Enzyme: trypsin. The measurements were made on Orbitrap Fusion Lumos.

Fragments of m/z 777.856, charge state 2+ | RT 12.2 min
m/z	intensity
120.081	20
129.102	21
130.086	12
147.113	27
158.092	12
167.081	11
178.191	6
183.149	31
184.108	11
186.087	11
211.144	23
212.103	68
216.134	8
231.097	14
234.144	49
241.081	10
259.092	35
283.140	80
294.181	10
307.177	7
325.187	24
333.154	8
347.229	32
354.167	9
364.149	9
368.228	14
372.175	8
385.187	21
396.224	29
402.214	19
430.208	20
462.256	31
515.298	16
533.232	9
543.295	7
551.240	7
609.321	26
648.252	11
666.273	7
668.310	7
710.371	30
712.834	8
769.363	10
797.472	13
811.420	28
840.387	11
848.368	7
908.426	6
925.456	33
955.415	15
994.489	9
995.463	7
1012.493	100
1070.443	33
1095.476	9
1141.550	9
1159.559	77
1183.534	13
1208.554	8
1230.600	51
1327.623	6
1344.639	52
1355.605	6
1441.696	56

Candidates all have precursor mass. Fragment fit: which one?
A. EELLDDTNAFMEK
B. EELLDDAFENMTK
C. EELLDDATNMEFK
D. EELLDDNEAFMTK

C, that is, EELLDDATNMEFK.

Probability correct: 99%
Interpreted peaks:
120.081 immonium F
129.102 y1-18
130.086 y1-17
147.113 y1
231.097 a2
241.081 b2-18
259.092 b2
294.181 y2
354.167 b3-18
372.175 b3
385.187 y6^2+
668.310 y5
769.363 y6
840.387 y7
955.415 y8
1070.443 y9
1183.534 y10